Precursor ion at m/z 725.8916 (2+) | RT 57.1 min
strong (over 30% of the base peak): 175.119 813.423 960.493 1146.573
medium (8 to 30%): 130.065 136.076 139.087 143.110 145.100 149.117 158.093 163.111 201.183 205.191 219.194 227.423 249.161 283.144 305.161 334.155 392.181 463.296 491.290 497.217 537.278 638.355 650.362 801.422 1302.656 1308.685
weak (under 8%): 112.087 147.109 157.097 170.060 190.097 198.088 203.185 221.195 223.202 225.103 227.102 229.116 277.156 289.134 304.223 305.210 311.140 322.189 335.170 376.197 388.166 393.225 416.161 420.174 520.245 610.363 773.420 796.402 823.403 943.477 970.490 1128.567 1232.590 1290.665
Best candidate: (+304.21)-WFYIGSAFR, probability 0.99
PTMs: an iTRAQ 8-plex tag on the N-terminus; Molecular formula: C65[13C]7H99N16[15N]O15; Explained intensity: 44%; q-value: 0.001; Residues the ladder does not order: G5-S6
Peak annotations:
- y8, 960.493
- y1, 175.119
- y7, 813.423
- y5, 537.278
- y2-NH3, 305.161
- y6, 650.362
- Imm-Y, 136.076
- b1, 491.290
- b2, 638.355
- y1-NH3, 158.093
- a1, 463.296
- b3, 801.422
- internal-FY-CO, 283.144
- internal-YI-CO, 249.161
- intact tag, 305.210
- internal-FY, 311.140
- a2, 610.363
- y2, 322.189
- Imm-R-NH3, 112.087
- y3-NH3, 376.197
- internal-YI, 277.156
- y7-NH3, 796.402
- y3, 393.225

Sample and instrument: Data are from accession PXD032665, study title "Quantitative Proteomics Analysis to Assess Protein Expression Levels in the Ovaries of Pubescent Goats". The biological source of the sample is Capra hircus. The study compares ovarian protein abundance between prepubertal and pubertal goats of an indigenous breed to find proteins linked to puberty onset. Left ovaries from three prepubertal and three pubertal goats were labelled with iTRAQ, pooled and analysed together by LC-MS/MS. Peptides were produced with trypsin as the protease. The peptides were measured on Q Exactive HF.